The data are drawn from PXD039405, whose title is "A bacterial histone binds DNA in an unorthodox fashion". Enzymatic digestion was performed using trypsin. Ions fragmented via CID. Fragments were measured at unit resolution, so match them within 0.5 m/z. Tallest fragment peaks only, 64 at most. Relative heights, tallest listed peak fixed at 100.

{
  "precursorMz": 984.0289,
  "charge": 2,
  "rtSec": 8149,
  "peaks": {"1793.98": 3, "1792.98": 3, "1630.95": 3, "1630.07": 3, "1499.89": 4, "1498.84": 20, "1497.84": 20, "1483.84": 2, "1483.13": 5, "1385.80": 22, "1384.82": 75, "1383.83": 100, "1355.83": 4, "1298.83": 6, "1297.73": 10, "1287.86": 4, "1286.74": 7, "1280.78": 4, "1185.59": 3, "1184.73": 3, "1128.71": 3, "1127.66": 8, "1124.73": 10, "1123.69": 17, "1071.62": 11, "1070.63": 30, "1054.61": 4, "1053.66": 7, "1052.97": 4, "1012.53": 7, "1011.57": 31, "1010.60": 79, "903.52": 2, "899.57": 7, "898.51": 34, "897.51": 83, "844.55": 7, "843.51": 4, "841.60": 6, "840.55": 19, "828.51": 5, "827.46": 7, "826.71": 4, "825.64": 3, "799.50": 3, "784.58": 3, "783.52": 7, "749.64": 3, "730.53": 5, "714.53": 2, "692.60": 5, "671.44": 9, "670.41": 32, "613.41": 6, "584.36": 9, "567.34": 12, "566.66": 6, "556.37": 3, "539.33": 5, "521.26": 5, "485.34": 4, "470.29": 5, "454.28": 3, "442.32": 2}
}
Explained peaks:
mz,ion
485.34,y3
613.41,y4
670.41,y5
783.52,y6
840.55,y7
897.51,y8
1010.60,y9
1123.69,y10
1286.74,y11
1383.83,y12
692.60,y12^2+
1497.84,y13
749.64,y13^2+
470.29,b5
584.36,b6
844.55,b8
1070.63,b10
1127.66,b11
1184.73,b12
1297.73,b13
1792.98,b17
567.34,b6-NH3
827.46,b8-NH3
1053.66,b10-NH3
1280.78,b13-NH3
442.32,a5
556.37,a6
671.44,y5 13C
784.58,y6 13C
828.51,b8-NH3 13C
841.60,y7 13C
898.51,y8 13C
1011.57,y9 13C
1054.61,b10-NH3 13C
1071.62,b10 13C
1124.73,y10 13C
1128.71,b11 13C
1185.59,b12 13C
1287.86,y11 13C
1298.83,b13 13C
1384.82,y12 13C
1498.84,y13 13C
1793.98,b17 13C
Likeliest peptide: GLADLNPYILGGLGQFYR
Probability correct: 0.99
Mods: none; Elemental formula: C92H139N23O25; Calculated mass: 1966.0312 Da; Cleavages seen: 12 of 17; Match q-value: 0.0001